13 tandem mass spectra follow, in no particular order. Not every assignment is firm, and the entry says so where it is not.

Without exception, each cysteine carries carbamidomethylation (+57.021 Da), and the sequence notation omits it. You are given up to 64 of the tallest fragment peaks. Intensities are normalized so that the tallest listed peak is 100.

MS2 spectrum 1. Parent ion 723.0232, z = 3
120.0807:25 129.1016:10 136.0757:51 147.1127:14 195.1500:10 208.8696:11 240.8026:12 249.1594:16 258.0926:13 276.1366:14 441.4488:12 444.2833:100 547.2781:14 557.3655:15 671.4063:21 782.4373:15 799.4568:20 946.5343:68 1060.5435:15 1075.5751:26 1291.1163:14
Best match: YGEDGLAGETVEFQNLPTVK
How sure: 90%
Calculated mass: 2166.0481 Da | Precursor error: -0.1 ppm | Explained intensity: 69% | Neutral mass: 2166.048 Da
Ions assigned: y1 (147.1127) | y4 (444.2833) | y5 (557.3655) | y6 (671.4063) | y8 (946.5343) | y9 (1075.5751) | y1-H2O (129.1016) | y7-NH3 (782.4373) | imm(F) (120.0807) | imm(Y) (136.0757)

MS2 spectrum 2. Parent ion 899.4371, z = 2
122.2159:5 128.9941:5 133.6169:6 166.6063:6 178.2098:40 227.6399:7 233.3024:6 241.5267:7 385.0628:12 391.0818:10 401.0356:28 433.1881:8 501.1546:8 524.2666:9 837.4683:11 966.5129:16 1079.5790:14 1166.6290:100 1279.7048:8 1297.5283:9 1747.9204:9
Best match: GSGSDDISLESLIYWR
How sure: 90%
Calculated mass: 1796.8581 Da | Precursor error: +0.9 ppm | Explained intensity: 45% | Source protein: Reticulon-like protein (LOC113497813, A0A7E5VZ38) | Neutral mass: 1796.860 Da
Ions assigned: y3 (524.2666) | y6 (837.4683) | y7 (966.5129) | y9 (1166.6290) | y10 (1279.7048)

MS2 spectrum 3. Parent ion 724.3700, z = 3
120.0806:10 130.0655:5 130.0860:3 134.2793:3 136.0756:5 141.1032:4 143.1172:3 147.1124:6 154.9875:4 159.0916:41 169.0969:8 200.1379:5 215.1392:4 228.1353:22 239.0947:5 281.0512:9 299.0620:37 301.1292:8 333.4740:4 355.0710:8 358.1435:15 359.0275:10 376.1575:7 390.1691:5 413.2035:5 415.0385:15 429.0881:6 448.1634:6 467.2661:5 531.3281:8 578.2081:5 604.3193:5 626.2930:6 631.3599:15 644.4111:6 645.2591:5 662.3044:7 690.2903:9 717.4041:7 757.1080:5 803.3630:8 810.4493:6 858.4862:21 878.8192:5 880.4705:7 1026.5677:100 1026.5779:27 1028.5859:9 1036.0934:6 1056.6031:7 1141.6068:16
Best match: GGWM(ox)EIINLDPAVQAHLYK
How sure: 99%
Calculated mass: 2170.0881 Da | Precursor error: +0.0 ppm | Explained intensity: 32% | Source protein: alanine transaminase (LOC113498369, A0A7E5W0R8) | Neutral mass: 2170.088 Da
Ions assigned: y1 (147.1124) | y5 (631.3599) | y7 (858.4862) | y9 (1026.5779) | y10 (1141.6068) | b3 (301.1292) | b4 (448.1634) | b6 (690.2903) | b7 (803.3630) | y1-NH3 (130.0860) | b6-CH4SO (626.2930) | internal M(ox)EI (390.1691) | internal PAVQAH (604.3193) | imm(Y) (136.0756) | imm(W) (159.0916)

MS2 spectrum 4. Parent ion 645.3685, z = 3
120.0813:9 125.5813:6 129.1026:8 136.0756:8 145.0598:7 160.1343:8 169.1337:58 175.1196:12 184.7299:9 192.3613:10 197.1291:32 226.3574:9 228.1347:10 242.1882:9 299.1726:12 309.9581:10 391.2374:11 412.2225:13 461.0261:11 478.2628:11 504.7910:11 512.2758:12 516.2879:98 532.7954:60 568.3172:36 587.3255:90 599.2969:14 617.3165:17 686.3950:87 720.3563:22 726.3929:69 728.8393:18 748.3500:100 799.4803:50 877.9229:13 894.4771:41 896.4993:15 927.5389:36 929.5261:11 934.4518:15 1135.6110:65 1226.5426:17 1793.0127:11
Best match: GRAEAGALPALGALVAGAAAAR
How sure: 90%
Calculated mass: 1933.0857 Da | Precursor error: -1.1 ppm | Explained intensity: 58% | Source protein: Methylcytosine dioxygenase TET (LOC113502725, A0A7E5WIL9) | Neutral mass: 1933.084 Da
Ions assigned: y1 (175.1196) | y6 (516.2879) | y7 (587.3255) | y8 (686.3950) | y9 (799.4803) | y11 (927.5389) | b8 (726.3929) | b9++ (412.2225) | b10 (894.4771) | b12++ (532.7954) | b13 (1135.6110) | b13++ (568.3172) | internal VAG (228.1347) | internal VAGA (299.1726)

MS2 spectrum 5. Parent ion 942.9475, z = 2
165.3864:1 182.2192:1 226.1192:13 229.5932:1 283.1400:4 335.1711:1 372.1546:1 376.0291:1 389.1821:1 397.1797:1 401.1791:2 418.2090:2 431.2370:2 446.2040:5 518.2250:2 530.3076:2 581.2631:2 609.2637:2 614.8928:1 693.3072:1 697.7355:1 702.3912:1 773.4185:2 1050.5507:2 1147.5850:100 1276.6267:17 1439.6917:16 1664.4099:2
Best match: YGPQYEPGGYATAVQQR
How sure: 99%
Calculated mass: 1883.8802 Da | Precursor error: +0.1 ppm | Explained intensity: 90% | Source protein: Spectrin beta chain, non-erythrocytic 1 isoform X2 (LOC113507246, A0A7E5X0H7) | Neutral mass: 1883.880 Da
Ions assigned: y3 (431.2370) | y4 (530.3076) | y6 (702.3912) | y7 (773.4185) | y11 (1147.5850) | y12 (1276.6267) | y13 (1439.6917) | b4 (446.2040) | b5 (609.2637) | a4 (418.2090) | internal PQ (226.1192) | internal GPQ (283.1400) | internal PQY (389.1821) | internal PQYE (518.2250)

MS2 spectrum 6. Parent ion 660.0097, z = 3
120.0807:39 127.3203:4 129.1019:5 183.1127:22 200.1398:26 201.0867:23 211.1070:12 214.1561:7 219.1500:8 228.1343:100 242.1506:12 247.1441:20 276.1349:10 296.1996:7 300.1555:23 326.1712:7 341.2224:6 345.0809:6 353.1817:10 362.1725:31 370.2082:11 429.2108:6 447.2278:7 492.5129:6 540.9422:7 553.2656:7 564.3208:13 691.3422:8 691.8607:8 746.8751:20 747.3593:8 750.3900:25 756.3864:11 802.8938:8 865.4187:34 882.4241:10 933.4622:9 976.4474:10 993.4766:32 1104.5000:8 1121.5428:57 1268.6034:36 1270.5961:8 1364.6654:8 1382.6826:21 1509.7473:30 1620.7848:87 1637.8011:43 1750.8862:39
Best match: INIQQLFQQDADRFNK
How sure: 99%
Calculated mass: 1977.0068 Da | Precursor error: +0.2 ppm | Explained intensity: 69% | Source protein: Glucose-6-phosphate isomerase (LOC113494316, A0A7E5VJE9) | Neutral mass: 1977.007 Da
Ions assigned: y4 (564.3208) | y6 (750.3900) | y7 (865.4187) | y8 (993.4766) | y9 (1121.5428) | y10 (1268.6034) | y11++ (691.3422) | y12 (1509.7473) | y13 (1637.8011) | y14 (1750.8862) | b2 (228.1343) | b3 (341.2224) | y1-H2O (129.1019) | y8-NH3 (976.4474) | y9-NH3 (1104.5000) | y11-NH3 (1364.6654) | y13-NH3 (1620.7848) | b2-NH3 (211.1070) | a2 (200.1398) | internal IQ-CO (214.1561) | internal IQ (242.1506) | internal FQ (276.1349) | internal IQQ (370.2082) | imm(F) (120.0807)

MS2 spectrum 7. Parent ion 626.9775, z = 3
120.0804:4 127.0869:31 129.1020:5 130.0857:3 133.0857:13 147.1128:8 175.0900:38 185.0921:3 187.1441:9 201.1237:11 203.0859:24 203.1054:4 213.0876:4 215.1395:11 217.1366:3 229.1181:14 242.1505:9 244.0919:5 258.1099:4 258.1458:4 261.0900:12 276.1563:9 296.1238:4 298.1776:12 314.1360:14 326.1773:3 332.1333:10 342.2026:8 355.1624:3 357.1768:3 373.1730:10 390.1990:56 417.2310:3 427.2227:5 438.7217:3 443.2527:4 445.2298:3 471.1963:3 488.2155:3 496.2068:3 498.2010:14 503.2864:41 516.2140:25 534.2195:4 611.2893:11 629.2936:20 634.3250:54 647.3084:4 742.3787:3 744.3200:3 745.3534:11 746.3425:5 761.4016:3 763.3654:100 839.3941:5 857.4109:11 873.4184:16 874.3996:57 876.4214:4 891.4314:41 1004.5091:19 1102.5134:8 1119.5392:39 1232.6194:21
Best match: AMETTILDLQEMINEK
How sure: 99%
Calculated mass: 1877.9115 Da | Precursor error: -0.4 ppm | Explained intensity: 83% | Neutral mass: 1877.911 Da
Ions assigned: y1 (147.1128) | y2 (276.1563) | y3 (390.1990) | y4 (503.2864) | y5 (634.3250) | y6 (763.3654) | y7 (891.4314) | y8 (1004.5091) | y9 (1119.5392) | y10 (1232.6194) | b2 (203.0859) | b3 (332.1333) | b5 (534.2195) | b6 (647.3084) | y1-H2O (129.1020) | y1-NH3 (130.0857) | y2-H2O (258.1458) | y3-NH3 (373.1730) | y6-H2O (745.3534) | y6-NH3 (746.3425) | y7-H2O (873.4184) | y7-NH3 (874.3996) | y9-NH3 (1102.5134) | b5-H2O (516.2140) | b6-H2O (629.2936) | b7-H2O (742.3787) | b8-H2O (857.4109) | a2 (175.0900) | internal TT-H2O (185.0921) | internal TI-CO (187.1441) | internal LD-CO (201.1237) | internal TT (203.1054) | internal TI (215.1395) | internal LD (229.1181) | internal LQ (242.1505) | internal NE (244.0919) | internal QE (258.1099) | internal ME (261.0900) | internal ILD (342.2026) | internal DLQ (357.1768) | internal TILD (443.2527) | internal ETTI (445.2298) | internal EMIN (488.2155)

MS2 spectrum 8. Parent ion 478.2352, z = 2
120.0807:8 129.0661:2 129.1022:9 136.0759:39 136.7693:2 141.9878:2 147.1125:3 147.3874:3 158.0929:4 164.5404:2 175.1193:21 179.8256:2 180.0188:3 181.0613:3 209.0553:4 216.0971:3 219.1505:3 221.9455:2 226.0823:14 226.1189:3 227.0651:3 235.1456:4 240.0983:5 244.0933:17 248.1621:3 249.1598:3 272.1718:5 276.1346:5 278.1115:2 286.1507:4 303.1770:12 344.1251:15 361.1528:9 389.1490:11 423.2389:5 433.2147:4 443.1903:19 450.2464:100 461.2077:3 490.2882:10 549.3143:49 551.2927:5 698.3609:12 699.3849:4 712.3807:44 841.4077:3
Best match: ENYVFQR
How sure: 99%
Calculated mass: 954.4559 Da | Precursor error: -0.1 ppm | Explained intensity: 69% | Neutral mass: 954.456 Da
Ions assigned: y1 (175.1193) | y2 (303.1770) | y3 (450.2464) | y4 (549.3143) | y5 (712.3807) | b2 (244.0933) | y1-NH3 (158.0929) | y2-NH3 (286.1507) | b2-H2O (226.0823) | b2-NH3 (227.0651) | b3-H2O (389.1490) | a2 (216.0971) | internal FQ (276.1346) | internal NY (278.1115) | imm(F) (120.0807) | imm(Y) (136.0759)

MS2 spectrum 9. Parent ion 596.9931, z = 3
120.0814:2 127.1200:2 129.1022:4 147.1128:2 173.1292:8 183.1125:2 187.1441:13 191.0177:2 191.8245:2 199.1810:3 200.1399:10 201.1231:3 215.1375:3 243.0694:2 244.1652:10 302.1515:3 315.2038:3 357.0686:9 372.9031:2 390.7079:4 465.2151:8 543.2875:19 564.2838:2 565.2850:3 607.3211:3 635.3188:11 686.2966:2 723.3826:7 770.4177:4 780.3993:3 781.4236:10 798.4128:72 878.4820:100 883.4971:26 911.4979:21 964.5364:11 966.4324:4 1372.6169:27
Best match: REVASPTGLPGFYVAPK
How sure: 90%
Calculated mass: 1787.9570 Da | Precursor error: +0.3 ppm | Explained intensity: 74% | Neutral mass: 1787.957 Da
Ions assigned: y1 (147.1128) | y2 (244.1652) | y3 (315.2038) | y7 (781.4236) | y8 (878.4820) | b5 (543.2875) | b8 (798.4128) | b9 (911.4979) | y1-H2O (129.1022) | b7-H2O (723.3826) | b8-H2O (780.3993) | b8-H2O++ (390.7079) | a8 (770.4177) | a9 (883.4971) | internal PGF (302.1515) | internal PGFY (465.2151) | internal PGFYV (564.2838) | internal PGFYVA (635.3188) | imm(F) (120.0814)

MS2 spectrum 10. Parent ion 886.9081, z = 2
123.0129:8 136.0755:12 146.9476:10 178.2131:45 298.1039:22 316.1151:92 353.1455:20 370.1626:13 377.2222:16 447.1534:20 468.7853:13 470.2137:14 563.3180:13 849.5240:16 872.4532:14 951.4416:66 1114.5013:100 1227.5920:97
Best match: EDAMVIYGDTDSVMVK
How sure: 90%
Calculated mass: 1771.8008 Da | Precursor error: +0.5 ppm | Explained intensity: 74% | Source protein: DNA polymerase (LOC113504395, A0A7E5WQL6) | Neutral mass: 1771.802 Da
Ions assigned: y3 (377.2222) | y5 (563.3180) | y9 (951.4416) | y10 (1114.5013) | y11 (1227.5920) | b3 (316.1151) | b4 (447.1534) | b3-H2O (298.1039) | imm(Y) (136.0755)

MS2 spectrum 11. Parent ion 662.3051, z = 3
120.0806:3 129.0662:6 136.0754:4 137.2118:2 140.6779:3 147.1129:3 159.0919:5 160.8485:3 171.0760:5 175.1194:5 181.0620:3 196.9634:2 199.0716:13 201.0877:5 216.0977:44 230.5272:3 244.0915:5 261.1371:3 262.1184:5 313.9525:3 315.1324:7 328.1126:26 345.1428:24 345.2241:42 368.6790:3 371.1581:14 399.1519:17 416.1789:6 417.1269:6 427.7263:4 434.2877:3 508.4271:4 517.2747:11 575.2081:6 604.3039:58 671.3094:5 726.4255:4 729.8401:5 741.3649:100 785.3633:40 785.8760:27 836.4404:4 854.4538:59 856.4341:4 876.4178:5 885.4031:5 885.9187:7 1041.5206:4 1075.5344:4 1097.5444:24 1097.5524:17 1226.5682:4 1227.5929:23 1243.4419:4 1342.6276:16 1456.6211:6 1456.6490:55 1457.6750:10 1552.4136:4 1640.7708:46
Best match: TNEAIDDEGWLHSGDIGR
How sure: 99%
Calculated mass: 1983.8922 Da | Precursor error: +0.6 ppm | Explained intensity: 73% | Source protein: long-chain-fatty-acid--CoA ligase (LOC113496566, A0A7E5VTF5) | Neutral mass: 1983.893 Da
Ions assigned: y1 (175.1194) | y3 (345.2241) | y5 (517.2747) | y6 (604.3039) | y7 (741.3649) | y8 (854.4538) | y8++ (427.7263) | y10 (1097.5524) | y12++ (671.3094) | y13 (1456.6490) | y14++ (785.3633) | y15 (1640.7708) | y16++ (885.4031) | b2 (216.0977) | b3 (345.1428) | b4 (416.1789) | y8-H2O (836.4404) | y16-H2O++ (876.4178) | b2-NH3 (199.0716) | b3-NH3 (328.1126) | b4-NH3 (399.1519) | internal EA (201.0877) | internal NE (244.0915) | internal NEA (315.1324) | internal DDEG (417.1269) | imm(W) (159.0919)

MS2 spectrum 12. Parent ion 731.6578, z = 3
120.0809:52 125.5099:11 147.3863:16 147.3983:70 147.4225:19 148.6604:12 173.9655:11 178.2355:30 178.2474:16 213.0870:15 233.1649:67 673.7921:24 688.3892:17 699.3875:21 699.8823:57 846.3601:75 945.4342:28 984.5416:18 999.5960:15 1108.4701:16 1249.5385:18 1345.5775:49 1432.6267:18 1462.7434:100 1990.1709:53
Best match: IFQDDAASPDSTVASDHSSDK
How sure: 60%
Other contenders: none of these (40%)
Neutral mass: 2191.952 Da
Ions assigned: y8 (846.3601) | y13 (1345.5775) | y14 (1432.6267) | b9 (945.4342) | a2 (233.1649) | imm(F) (120.0809)

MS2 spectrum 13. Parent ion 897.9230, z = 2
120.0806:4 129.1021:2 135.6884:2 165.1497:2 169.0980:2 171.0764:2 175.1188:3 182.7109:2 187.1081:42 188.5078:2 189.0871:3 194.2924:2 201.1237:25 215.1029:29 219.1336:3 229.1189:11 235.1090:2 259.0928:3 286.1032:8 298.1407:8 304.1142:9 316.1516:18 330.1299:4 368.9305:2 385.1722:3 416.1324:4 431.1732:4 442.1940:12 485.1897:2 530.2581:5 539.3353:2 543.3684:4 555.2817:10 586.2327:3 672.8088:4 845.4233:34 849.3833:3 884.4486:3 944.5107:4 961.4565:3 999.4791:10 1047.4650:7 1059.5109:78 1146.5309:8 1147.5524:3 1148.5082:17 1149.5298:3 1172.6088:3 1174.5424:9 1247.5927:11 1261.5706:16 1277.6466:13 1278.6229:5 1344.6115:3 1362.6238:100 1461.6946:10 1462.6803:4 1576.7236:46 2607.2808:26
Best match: DVTSDPLRDFTDVDLS
How sure: 99%
Calculated mass: 1793.8319 Da | Precursor error: -0.3 ppm | Explained intensity: 58% | Source protein: Sorting nexin-7-like (LOC113505560, A0A7E5WV26) | Neutral mass: 1793.831 Da
Ions assigned: y2 (219.1336) | y11 (1277.6466) | b2 (215.1029) | b3 (316.1516) | b8 (884.4486) | b9 (999.4791) | b10 (1146.5309) | b11 (1247.5927) | b12 (1362.6238) | b13 (1461.6946) | b14 (1576.7236) | y2-H2O (201.1237) | y13-NH3 (1462.6803) | b3-H2O (298.1407) | b4-H2O (385.1722) | b12-H2O (1344.6115) | b12-H2O++ (672.8088) | a2 (187.1081) | internal TS-H2O (171.0764) | internal TS (189.0871) | internal DL (229.1189) | internal TSD-H2O (286.1032) | internal TSD (304.1142) | internal DVD (330.1299) | imm(F) (120.0806)

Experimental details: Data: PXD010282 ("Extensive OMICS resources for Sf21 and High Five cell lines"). The study covers Spodoptera frugiperda and Trichoplusia ni. The enzyme used for digestion was trypsin. Note that fragments of known charge are reported as if singly charged.